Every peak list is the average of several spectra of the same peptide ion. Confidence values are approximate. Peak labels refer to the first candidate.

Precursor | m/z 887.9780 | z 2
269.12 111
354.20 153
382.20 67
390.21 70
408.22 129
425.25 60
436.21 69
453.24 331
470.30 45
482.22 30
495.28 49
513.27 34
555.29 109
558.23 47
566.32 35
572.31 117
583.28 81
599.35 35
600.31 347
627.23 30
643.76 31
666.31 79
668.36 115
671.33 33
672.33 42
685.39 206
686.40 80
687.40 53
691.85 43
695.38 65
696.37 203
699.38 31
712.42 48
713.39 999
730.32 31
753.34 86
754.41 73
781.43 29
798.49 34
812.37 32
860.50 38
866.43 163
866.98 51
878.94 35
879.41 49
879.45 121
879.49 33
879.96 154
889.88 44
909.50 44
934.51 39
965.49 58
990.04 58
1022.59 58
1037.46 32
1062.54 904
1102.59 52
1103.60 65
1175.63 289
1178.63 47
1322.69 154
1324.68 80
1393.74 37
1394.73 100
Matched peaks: 269.12 = b3; 354.20 = a4; 382.20 = b4; 390.21 = y4; 425.25 = a5; 436.21 = b5-NH3; 453.24 = b5; 572.31 = a6; 583.28 = b6-NH3; 600.31 = b6; 666.31 = y6; 685.39 = a7; 686.40 = a7 13C; 687.40 = a7 13C2; 695.38 = b7-H2O; 696.37 = b7-NH3; 713.39 = b7; 753.34 = y7; 866.43 = y8; 879.45 = p-NH3++; 879.96 = p-NH3++ 13C; 909.50 = b9; 965.49 = y9; 1022.59 = b10; 1062.54 = y10; 1175.63 = y11; 1322.69 = y12; 1393.74 = y13
Suggested sequence: GPNLAFLPVLSFEGGTR
Confidence in the match: firm
Could also be: none
Modified residues: none | Formula: C82H127N21O23 | Theoretical neutral mass: 1773.9414 Da | Matched intensity: 74% | Backbone bonds with an ion: 10 of 16

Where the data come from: The analysed material came from Zea mays. Fragment ions were generated by CID.